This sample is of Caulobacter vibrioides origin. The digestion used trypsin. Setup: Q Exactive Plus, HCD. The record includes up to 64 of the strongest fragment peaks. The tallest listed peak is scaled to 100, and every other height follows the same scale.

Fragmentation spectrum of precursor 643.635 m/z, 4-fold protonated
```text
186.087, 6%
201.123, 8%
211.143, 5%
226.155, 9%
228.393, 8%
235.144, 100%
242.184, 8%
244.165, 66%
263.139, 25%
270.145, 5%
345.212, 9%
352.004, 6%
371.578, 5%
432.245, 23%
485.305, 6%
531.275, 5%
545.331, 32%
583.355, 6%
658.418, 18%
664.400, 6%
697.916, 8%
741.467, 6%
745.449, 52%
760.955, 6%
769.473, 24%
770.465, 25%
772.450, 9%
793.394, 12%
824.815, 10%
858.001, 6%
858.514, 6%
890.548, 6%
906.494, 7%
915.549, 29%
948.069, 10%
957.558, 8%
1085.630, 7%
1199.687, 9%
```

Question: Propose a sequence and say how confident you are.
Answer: VYSSIKDLKPIKNGLGISILSTPK
Confidence: 0.99

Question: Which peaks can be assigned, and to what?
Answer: 201.123 -> internal SI | 211.143 -> internal PI | 226.155 -> y2-H2O | 235.144 -> a2 | 242.184 -> internal IK | 244.165 -> y2 | 263.139 -> b2 | 345.212 -> y3 | 432.245 -> y4 | 485.305 -> internal KDLK | 545.331 -> y5 | 658.418 -> y6 | 664.400 -> y13^2 | 741.467 -> y21^3 | 745.449 -> y7 | 760.955 -> y15-NH3^2 | 769.473 -> y15^2 | 770.465 -> y22^3 | 772.450 -> b14^2 | 793.394 -> b7 | 824.815 -> y23^3 | 858.514 -> y8 | 906.494 -> b8 | 915.549 -> y9 | 957.558 -> b18^2 | 1199.687 -> y12

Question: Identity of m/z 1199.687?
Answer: m/z 1199.687, ion y12, the last 12 residues (NGLGISILSTPK), charge 1+.